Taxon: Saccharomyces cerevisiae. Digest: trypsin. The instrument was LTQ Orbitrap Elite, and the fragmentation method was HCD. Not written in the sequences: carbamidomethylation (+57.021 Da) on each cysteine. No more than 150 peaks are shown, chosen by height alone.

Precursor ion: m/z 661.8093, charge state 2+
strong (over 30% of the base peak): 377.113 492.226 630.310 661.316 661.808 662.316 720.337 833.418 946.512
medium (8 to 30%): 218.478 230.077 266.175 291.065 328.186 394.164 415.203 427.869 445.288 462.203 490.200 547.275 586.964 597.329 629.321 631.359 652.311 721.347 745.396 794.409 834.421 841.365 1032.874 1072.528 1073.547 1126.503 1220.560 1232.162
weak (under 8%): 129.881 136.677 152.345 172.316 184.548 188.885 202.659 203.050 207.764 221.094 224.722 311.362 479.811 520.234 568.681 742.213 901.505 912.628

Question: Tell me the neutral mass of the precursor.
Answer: 1321.604 Da = 2 × (m/z − 1.00728).

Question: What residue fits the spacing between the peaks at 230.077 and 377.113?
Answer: Difference 147.036, in line with methionine (M) with oxidation (residue mass 147.035).

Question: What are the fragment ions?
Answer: y4 492.23 | y5 720.34 | y6 833.42 | y7 946.51 | y8(2+) 547.28 | b2 230.08 | b3 377.11 | b4 490.20 | a4 462.20 | p(2+) 661.81 | p(2+) iso1 662.32 | y6 iso1 834.42

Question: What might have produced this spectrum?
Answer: NDM[Oxidation]ILK[Succinyl]CNAK
Estimated probability: 95%

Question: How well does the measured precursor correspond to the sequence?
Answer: Calculated m/z: 661.8076; error: +2.6 ppm.

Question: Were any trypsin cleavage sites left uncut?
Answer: No.

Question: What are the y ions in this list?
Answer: y4, y5, y6, y7 and y8.

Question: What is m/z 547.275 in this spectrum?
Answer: The peak at m/z 547.275 belongs to y8(2+), i.e. the last 8 residues (MILKCNAK), charge 2+.